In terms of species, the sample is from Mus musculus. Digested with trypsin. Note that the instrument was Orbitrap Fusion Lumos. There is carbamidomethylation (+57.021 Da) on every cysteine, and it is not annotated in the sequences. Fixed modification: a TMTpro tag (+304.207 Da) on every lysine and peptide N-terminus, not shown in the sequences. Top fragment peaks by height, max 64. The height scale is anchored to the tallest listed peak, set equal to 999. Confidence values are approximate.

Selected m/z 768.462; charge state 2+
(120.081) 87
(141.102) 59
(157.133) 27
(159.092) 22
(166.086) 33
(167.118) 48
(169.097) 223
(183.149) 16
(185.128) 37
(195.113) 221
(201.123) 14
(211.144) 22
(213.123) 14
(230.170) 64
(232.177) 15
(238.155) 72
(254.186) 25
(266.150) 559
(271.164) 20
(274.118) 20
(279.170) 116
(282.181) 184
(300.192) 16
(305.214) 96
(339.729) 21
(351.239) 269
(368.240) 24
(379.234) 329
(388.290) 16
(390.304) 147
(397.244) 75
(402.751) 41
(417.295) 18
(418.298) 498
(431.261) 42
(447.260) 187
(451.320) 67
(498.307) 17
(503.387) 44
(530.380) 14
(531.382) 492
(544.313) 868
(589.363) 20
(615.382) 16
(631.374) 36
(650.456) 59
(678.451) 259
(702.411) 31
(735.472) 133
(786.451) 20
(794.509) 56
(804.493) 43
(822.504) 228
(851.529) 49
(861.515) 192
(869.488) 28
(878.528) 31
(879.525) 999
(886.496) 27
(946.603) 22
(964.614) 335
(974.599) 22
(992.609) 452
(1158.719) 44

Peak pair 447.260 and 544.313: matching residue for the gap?
Delta = 97.053; match: proline (P) (residue mass 97.053).

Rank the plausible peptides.
LLFGSGLPPALF (firm, 99%)

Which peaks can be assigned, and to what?
166.086	y(1)
279.170	y(2)
447.260	y(4)
544.313	y(5)
418.298	b(1)
531.382	b(2)
678.451	b(3)
735.472	b(4)
822.504	b(5)
879.525	b(6)
992.609	b(7)
804.493	b(5)-18
861.515	b(6)-18
974.599	b(7)-18
390.304	a(1)
503.387	a(2)
650.456	a(3)
794.509	a(5)
851.529	a(6)
964.614	a(7)
141.102	PA-28 internal
157.133	AL-28 internal
167.118	PP-28 internal
169.097	PA internal
183.149	LP-28 internal
185.128	AL internal
195.113	PP internal
211.144	LP internal
266.150	PPA internal
282.181	PAL internal
379.234	LPPA internal
120.081	immonium F
305.214	cleaved tag

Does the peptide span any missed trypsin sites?
The peptide contains none.

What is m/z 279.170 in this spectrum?
At m/z 279.170: y(2), corresponding to the last 2 residues (LF), charge 1+.